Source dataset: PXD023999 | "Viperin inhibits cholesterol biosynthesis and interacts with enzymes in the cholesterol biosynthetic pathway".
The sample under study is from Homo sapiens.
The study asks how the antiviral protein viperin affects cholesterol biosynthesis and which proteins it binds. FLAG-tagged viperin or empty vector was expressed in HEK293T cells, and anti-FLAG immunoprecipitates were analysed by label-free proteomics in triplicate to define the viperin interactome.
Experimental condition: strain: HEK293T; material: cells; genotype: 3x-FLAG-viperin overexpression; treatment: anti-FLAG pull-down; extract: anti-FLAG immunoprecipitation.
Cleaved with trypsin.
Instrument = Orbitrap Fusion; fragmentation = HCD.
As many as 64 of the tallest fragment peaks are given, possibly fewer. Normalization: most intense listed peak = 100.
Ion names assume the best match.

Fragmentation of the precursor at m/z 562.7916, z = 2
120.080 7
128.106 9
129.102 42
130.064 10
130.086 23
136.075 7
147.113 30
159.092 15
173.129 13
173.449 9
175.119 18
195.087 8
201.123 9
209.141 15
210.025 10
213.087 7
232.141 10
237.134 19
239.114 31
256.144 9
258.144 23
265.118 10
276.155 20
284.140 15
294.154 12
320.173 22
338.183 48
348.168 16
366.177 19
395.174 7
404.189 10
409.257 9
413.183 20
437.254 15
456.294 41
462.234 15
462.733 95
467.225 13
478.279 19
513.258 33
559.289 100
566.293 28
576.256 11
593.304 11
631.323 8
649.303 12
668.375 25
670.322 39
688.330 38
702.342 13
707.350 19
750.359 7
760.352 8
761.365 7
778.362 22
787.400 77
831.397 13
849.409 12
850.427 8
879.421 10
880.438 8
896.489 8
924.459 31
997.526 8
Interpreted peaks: 129.102: y1-H2O; 130.086: y1-NH3; 147.113: y1; 159.092: imm(W); 173.129: a2; 201.123: b2; 209.141: int. HV-CO; 237.134: int. HV; 239.114: int. TH; 256.144: int. PW-CO; 258.144: y2-H2O; 276.155: y2; 284.140: int. PW; 320.173: b3-H2O; 338.183: b3; 348.168: int. HVE-H2O; 366.177: int. HVE; 395.174: int. EPW-H2O; 409.257: a4; 413.183: int. EPW; 437.254: b4; 462.234: y3; 462.733: y7(2+); 467.225: int. THVE; 513.258: y8(2+); 559.289: y4; 566.293: b5; 670.322: y5-H2O; 688.330: y5; 787.400: y6; 924.459: y7
Shortlist:
1. VTHVEPWEK: high
Modifications: none | Formula: C52H77N13O15 | Theoretical neutral mass: 1123.5662 Da | Bonds covered: 8 of 8 | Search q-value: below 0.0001 | Protein match: Pre-mRNA-splicing factor 38B (PRPF38B, Q5VTL8) | Order not shown by the fragments: none